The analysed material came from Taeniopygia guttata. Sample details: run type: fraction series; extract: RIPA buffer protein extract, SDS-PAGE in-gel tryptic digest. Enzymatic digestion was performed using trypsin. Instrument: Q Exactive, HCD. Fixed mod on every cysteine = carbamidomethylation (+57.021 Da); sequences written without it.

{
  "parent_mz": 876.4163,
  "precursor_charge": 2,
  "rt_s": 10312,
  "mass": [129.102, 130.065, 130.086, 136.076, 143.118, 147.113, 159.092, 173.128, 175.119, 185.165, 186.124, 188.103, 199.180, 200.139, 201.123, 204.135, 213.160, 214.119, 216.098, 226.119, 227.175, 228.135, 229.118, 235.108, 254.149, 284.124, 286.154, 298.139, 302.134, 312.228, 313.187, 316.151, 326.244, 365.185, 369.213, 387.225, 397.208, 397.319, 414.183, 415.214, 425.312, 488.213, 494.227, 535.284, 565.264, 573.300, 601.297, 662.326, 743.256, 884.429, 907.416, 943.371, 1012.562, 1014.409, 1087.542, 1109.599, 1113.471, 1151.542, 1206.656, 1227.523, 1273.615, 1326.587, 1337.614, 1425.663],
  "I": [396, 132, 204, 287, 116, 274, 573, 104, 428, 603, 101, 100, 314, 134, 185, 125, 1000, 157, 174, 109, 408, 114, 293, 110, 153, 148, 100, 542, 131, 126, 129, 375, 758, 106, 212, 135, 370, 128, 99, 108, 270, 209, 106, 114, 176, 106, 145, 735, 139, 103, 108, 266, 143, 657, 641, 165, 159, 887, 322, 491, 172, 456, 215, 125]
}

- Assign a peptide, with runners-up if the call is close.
  IDSVWPFDQVAEAM(+15.99)K [near certain, 99%]

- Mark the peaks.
  * 129.10 = y1-H2O
* 130.09 = y1-NH3
* 147.11 = y1
* 159.09 = immonium W
* 201.12 = a2
* 229.12 = b2
* 284.12 = DSV-H2O internal
* 298.14 = b3-H2O
* 302.13 = DSV internal
* 316.15 = b3
* 365.19 = y3
* 387.23 = a4
* 397.21 = b4-H2O
* 415.21 = b4
* 488.21 = DSVW internal
* 494.23 = y4
* 565.26 = y5
* 573.30 = a5
* 601.30 = b5
* 907.42 = y8
* 1087.54 = y10-CH4SO
* 1151.54 = y10
* 1273.62 = y11-CH4SO
* 1337.61 = y11

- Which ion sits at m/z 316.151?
  The peak at m/z 316.151 is the ion b3, which here means the first 3 residues (IDS), charge 1+.

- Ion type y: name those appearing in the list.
  y1, y3, y4, y5, y8, y10 and y11.